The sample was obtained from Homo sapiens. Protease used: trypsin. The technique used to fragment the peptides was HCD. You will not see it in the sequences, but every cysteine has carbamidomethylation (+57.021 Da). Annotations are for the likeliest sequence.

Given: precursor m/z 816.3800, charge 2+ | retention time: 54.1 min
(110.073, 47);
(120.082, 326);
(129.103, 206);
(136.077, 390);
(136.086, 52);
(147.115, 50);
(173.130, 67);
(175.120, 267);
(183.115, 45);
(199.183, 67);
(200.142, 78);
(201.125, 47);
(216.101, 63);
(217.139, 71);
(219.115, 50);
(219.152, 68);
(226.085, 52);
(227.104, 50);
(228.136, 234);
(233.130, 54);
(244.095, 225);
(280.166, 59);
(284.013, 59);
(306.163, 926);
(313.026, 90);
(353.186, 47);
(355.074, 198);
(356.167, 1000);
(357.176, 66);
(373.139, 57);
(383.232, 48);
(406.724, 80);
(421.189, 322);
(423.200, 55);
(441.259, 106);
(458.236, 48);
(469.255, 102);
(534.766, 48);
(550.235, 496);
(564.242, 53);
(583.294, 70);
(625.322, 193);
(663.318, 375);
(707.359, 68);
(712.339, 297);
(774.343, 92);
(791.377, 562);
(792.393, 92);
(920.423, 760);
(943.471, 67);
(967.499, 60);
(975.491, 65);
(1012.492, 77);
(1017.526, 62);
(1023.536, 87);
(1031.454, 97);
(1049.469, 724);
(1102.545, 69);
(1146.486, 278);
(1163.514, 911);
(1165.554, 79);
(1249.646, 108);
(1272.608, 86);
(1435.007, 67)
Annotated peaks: y1 at 175.120 | internal LN-28 at 200.142 | internal NE-28 at 216.101 | internal NE-18 at 226.085 | internal LN at 228.136 | internal NE at 244.095 | y2 at 306.163 | b3 at 356.167 | internal NEE at 373.139 | y3 at 421.189 | a4 at 441.259 | b4 at 469.255 | y4 at 550.235 | b5 at 583.294 | y5 at 663.318 | b6 at 712.339 | y6 at 791.377 | y7 at 920.423 | y8-18 at 1031.454 | y8 at 1049.469 | y9-17 at 1146.486 | y9 at 1163.514
Best match: (pyro)-QLMLNEEQLEDMR
How sure: 99%
Modified residues: cyclisation to pyroglutamate on the N-terminus | Theoretical neutral mass: 1630.7331 Da | Explained intensity: 68% | Species: Homo sapiens | Order taken from the database: Q1-M3